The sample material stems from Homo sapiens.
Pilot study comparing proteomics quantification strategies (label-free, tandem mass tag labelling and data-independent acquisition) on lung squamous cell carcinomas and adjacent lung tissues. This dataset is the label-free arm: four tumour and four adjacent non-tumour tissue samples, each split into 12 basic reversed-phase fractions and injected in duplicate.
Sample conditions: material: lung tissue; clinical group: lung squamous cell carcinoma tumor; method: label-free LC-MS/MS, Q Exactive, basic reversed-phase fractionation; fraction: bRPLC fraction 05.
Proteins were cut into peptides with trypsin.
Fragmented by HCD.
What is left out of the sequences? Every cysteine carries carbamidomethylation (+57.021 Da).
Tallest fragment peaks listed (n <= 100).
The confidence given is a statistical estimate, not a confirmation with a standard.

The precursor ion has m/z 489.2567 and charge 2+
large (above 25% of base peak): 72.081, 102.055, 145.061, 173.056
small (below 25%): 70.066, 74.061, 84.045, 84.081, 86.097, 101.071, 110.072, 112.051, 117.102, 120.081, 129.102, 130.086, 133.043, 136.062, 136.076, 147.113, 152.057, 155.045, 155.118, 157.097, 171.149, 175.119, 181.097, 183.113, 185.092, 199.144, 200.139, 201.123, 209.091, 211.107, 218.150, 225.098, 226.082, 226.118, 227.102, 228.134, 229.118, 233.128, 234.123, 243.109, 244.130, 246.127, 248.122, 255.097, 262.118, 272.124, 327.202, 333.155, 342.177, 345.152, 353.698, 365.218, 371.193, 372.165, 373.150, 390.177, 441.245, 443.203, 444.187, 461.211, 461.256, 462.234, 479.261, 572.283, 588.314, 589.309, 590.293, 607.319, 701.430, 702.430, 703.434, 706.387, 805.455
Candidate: [Carbamyl]-EVVQNFAK
Reliability: very high, 99%
Calculated mass: 976.4978 Da
Share of listed intensity explained: 80%
Backbone bonds with an ion: 7 of 7
Protein match: Coactosin-like protein (COTL1, Q14019)
Taxon: Homo sapiens
Observed mass: 976.499 Da
Stretches of unproven order: none
Annotated peaks:
- y1 +K, 147.11
- y2 +A, 218.15
- y3 +F, 365.22
- y4 +N, 479.26
- y5 +Q, 607.32
- y6 +V, 706.39
- y6++, 353.70
- y7 +V, 805.46
- b1 +[Carbamyl]-E, 173.06
- b2 +V, 272.12
- b3 +V, 371.19
- y1-H2O, 129.10
- y1-NH3, 130.09
- y2-H2O, 200.14
- y2-NH3, 201.12
- y4-NH3, 462.23
- y5-NH3, 590.29
- a1, 145.06
- a2, 244.13
- internal VV-CO, 171.15
- internal VV, 199.14
- internal VQ, 228.13
- internal NF-CO, 234.12
- internal QN, 243.11
- internal NF, 262.12
- internal VVQ, 327.20
- internal NFA, 333.16
- internal VQN, 342.18
- internal QNF, 390.18
- internal VVQN, 441.25
- internal QNFA, 461.21
- imm V, 72.08
- imm E-H2O, 84.05
- imm K-NH3, 84.08
- imm Q, 101.07
- imm E, 102.06
- imm F, 120.08